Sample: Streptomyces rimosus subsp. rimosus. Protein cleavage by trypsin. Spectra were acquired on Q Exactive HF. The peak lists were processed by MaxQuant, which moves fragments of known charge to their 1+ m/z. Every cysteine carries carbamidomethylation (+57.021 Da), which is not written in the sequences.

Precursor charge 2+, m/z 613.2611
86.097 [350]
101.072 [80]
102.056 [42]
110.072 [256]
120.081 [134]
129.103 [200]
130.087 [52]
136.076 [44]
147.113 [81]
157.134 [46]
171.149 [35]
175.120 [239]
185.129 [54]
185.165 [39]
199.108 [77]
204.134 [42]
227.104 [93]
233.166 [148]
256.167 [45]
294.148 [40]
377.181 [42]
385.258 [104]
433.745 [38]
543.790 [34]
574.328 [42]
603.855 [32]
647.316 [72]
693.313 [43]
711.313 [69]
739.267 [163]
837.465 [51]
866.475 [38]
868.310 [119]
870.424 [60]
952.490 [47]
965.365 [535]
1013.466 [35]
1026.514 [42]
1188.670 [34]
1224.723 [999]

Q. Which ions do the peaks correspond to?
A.
| m/z | ion |
|---|---|
| 175.120 | y1 |
| 377.181 | y3 |
| 739.267 | y6 |
| 868.310 | y7 |
| 965.365 | y8 |
| 233.166 | a2 |
| 86.097 | L/I immonium |
| 102.056 | E immonium |
| 120.081 | F immonium |

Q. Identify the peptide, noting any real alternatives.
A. IFPECSDSDR
Estimated confidence: 0.99
Not ruled out: none

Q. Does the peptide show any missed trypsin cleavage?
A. There are none.

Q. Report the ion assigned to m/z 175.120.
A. Assignment for m/z 175.120: y1, i.e. the last residue (R), charge 1+.